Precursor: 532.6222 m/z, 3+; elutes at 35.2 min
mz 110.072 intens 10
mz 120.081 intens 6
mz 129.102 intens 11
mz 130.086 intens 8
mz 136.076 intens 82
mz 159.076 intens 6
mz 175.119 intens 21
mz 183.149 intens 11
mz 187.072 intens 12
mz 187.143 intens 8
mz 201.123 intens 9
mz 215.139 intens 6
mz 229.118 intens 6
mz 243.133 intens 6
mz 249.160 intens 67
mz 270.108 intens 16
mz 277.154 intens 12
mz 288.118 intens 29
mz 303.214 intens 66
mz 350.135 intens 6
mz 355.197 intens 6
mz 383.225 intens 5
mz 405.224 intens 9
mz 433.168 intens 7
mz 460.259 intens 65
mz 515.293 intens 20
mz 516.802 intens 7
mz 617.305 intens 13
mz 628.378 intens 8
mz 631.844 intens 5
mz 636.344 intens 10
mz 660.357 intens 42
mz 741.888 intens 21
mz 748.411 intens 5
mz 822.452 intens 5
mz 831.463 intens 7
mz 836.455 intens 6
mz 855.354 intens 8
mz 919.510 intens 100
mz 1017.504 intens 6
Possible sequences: {"IYGETIPGHLPDKR": "secure, 99%"}
Elemental formula: C72H114N20O21; Matched intensity: 86%; Backbone bonds with an ion: 11 of 13; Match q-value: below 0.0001; Protein match: Succinate semialdehyde dehydrogenase (Pden_2257, A1B4A5); Species: Paracoccus denitrificans; Residues whose order the peaks leave open: E4-T5, P11-D12
Identified fragments:
m/z 110.072: Imm-H
m/z 136.076: Imm-Y
m/z 159.076: GE-CO internal
m/z 175.119: y1
m/z 187.072: GE internal
m/z 187.143: TI-CO internal
m/z 215.139: TI internal
m/z 249.160: a2
m/z 270.108: GET-H2O internal
m/z 277.154: b2
m/z 288.118: GET internal
m/z 303.214: y2
m/z 350.135: YGE internal
m/z 383.225: y6^2+
m/z 405.224: IPGH internal
m/z 460.259: y8^2+
m/z 515.293: y4
m/z 516.802: y9^2+
m/z 617.305: PGHLPD internal
m/z 628.378: y5
m/z 631.844: y11^2+
m/z 660.357: y12^2+
m/z 741.888: y13^2+
m/z 748.411: y6-NH3
m/z 822.452: y7
m/z 919.510: y8

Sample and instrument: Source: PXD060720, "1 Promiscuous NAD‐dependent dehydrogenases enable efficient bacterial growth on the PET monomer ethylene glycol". Material from Paracoccus denitrificans SD1 was analysed. Digestion enzyme: trypsin. The measurements used Orbitrap Exploris 480 as the mass spectrometer and HCD for fragmentation.